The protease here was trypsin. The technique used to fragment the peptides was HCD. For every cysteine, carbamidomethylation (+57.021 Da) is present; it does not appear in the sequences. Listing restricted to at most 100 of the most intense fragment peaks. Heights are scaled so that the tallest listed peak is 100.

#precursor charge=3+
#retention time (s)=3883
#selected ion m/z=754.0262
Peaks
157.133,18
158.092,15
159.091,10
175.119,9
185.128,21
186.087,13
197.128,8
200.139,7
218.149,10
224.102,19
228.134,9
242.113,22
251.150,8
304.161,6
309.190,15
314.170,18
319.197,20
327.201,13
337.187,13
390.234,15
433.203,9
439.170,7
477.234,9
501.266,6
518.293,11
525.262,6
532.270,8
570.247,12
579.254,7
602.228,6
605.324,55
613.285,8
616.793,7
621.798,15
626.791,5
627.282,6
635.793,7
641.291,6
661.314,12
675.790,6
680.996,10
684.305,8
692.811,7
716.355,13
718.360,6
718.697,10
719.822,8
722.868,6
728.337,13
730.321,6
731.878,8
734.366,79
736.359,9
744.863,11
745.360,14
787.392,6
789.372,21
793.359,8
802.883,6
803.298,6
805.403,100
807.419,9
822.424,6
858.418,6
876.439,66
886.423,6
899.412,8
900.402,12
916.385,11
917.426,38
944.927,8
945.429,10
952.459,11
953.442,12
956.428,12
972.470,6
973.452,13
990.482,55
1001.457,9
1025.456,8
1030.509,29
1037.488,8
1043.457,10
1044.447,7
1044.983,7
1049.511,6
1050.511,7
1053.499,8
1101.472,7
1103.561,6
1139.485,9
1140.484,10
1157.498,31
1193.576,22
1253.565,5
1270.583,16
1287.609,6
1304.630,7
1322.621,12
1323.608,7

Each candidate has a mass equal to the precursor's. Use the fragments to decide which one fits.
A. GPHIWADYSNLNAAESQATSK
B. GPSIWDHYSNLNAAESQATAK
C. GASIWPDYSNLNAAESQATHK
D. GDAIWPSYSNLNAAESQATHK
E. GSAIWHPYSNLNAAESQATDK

B. Number of matched b and y ions: 1 for A, 24 for B, 0 for C, 1 for D and 0 for E.

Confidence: 0.99
Ion assignments:
805.403 → y8
734.366 → y7
876.439 → y9
990.482 → y10
605.324 → y6
1157.498 → b10
242.113 → b3
319.197 → y3
224.102 → b3-H2O
1270.583 → b11
390.234 → y4
158.092 → int(NA-CO)
186.087 → int(NA)
716.355 → y7-H2O
728.337 → b13(2+)
973.452 → y10-NH3
337.187 → b4-H2O
956.428 → b8
570.247 → b10-H2O(2+)
953.442 → y17(2+)
518.293 → y5
218.149 → y2
1043.457 → b9
945.429 → y17-NH3(2+) iso1
159.091 → W immonium
1140.484 → b10-NH3
228.134 → int(NL)
1001.457 → y18-NH3(2+)
1139.485 → b10-H2O
719.822 → b13-NH3(2+)
793.359 → b7
1025.456 → b9-H2O
684.305 → b12-NH3(2+)
944.927 → y17-NH3(2+)
1053.499 → y19(2+)
579.254 → b10(2+)
635.793 → b11(2+)
200.139 → y2-H2O
1304.630 → y13
1044.983 → y19-NH3(2+)
692.811 → b12(2+)
439.170 → int(WDH)
1287.609 → y13-NH3
627.282 → b11-NH3(2+)
1103.561 → y11
972.470 → y10-H2O
787.392 → y8-H2O
802.883 → y15(2+)
501.266 → y5-NH3
626.791 → b11-H2O(2+)
1253.565 → b11-NH3
Likely interfering peptide: ALEYLQQEVEER, charge 2, m/z 753.88; its peaks: y1 175.119, b2 185.128, y2 304.161, b3 314.170, y3 433.203, b4 477.234, y4 532.270, y5 661.314, y6 789.372, y7 917.426, y8 1030.509, y9 1193.576, y10 1322.621